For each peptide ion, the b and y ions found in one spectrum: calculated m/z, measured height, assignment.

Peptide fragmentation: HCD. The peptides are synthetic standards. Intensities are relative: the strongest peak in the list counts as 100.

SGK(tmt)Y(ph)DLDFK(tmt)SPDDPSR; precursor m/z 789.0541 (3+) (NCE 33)
{175.119, 9} "y1", {359.204, 100} "y3"
{474.231, 14} "y4", {565.804, 1} "y8²⁺"
{639.338, 25} "y9²⁺", {686.310, 3} "y6"
{696.852, 2} "y10²⁺", {753.393, 16} "y11²⁺"
{773.342, 3} "y7", {796.910, 7} "b9²⁺"
{840.426, 2} "b10²⁺", {860.375, 9} "b5"
{946.466, 17} "b12²⁺", {1003.979, 60} "b13²⁺"
{1088.486, 13} "b7", {1096.022, 2} "b15²⁺"

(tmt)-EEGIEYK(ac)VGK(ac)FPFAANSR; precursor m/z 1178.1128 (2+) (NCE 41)
{175.119, 44} "y1", {262.151, 18} "y2"
{359.213, 83} "b1", {376.194, 13} "y3"
{447.231, 15} "y4", {488.255, 61} "b2"
{518.268, 15} "y5", {545.277, 100} "b3"
{658.361, 37} "b4", {665.337, 4} "y6"
{762.389, 27} "y7", {787.404, 49} "b5"
{909.458, 8} "y8", {950.467, 21} "b6"
{1120.572, 13} "b7", {1136.585, 11} "y10"
{1219.641, 5} "b8", {1235.653, 4} "y11"
{1276.662, 4} "b9"

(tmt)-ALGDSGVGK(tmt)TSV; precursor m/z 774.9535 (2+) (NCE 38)
{301.207, 76} "b1", {414.291, 39} "b2"
{471.313, 13} "b3", {586.340, 100} "b4"
{622.374, 36} "b9²⁺", {663.424, 10} "y4"
{672.898, 21} "b10²⁺", {673.372, 19} "b5"
{716.414, 18} "b11²⁺", {720.445, 40} "y5"
{730.393, 20} "b6", {819.514, 7} "y6"
{829.462, 22} "b7", {876.535, 13} "y7"
{886.483, 9} "b8", {963.567, 55} "y8"
{1078.594, 7} "y9", {1135.616, 24} "y10"
{1248.700, 17} "y11"

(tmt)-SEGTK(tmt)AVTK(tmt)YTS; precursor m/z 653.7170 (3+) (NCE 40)
{207.098, 8} "y2", {317.202, 58} "b1"
{446.245, 91} "b2", {481.290, 59} "b5²⁺"
{503.266, 16} "b3", {516.808, 100} "b6²⁺"
{566.342, 95} "b7²⁺", {604.314, 23} "b4"
{616.866, 55} "b8²⁺", {678.419, 15} "y8²⁺"
{727.419, 44} "y4", {757.453, 52} "y10²⁺"
{821.974, 30} "y11²⁺", {828.466, 96} "y5"
{927.535, 38} "y6", {998.572, 33} "y7"
{1032.609, 21} "b6", {1131.677, 17} "b7"

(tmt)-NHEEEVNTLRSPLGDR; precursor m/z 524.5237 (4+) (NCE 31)
{175.119, 36} "y1", {241.140, 35} "b2²⁺"
{279.156, 3} "y5²⁺", {305.661, 64} "b3²⁺"
{344.213, 19} "b1", {347.167, 6} "y3"
{370.182, 53} "b4²⁺", {400.722, 5} "y7²⁺"
{434.704, 60} "b5²⁺", {452.913, 1} "y12³⁺"
{457.264, 10} "y8²⁺", {460.251, 2} "y4"
{481.272, 61} "b2", {484.238, 11} "b6²⁺"
{484.586, 7} "b10³⁺", {507.788, 28} "y9²⁺"
{541.259, 8} "b7²⁺", {557.304, 12} "y5"
{564.810, 70} "y10²⁺", {584.627, 4} "y15³⁺"
{591.783, 3} "b8²⁺", {610.315, 8} "b3"
{614.344, 55} "y11²⁺", {640.992, 9} "b15³⁺"
{644.336, 11} "y6", {678.865, 75} "y12²⁺"
{726.376, 4} "b10²⁺", {739.357, 5} "b4"
{743.386, 100} "y13²⁺", {769.892, 3} "b11²⁺"
{807.908, 35} "y14²⁺", {868.400, 6} "b5"

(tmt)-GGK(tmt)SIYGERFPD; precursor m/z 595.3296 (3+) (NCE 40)
{134.045, 5} "y1", {231.098, 100} "y2"
{287.192, 7} "b1", {344.213, 4} "b2"
{351.239, 6} "b3²⁺", {378.166, 12} "y3"
{394.755, 21} "b4²⁺", {451.297, 41} "b5²⁺"
{532.829, 26} "b6²⁺", {534.267, 20} "y4"
{561.340, 34} "b7²⁺", {625.861, 59} "b8²⁺"
{703.911, 4} "b9²⁺", {720.331, 12} "y6"
{749.399, 13} "y11²⁺", {883.394, 18} "y7"
{996.479, 5} "y8", {1083.510, 8} "y9"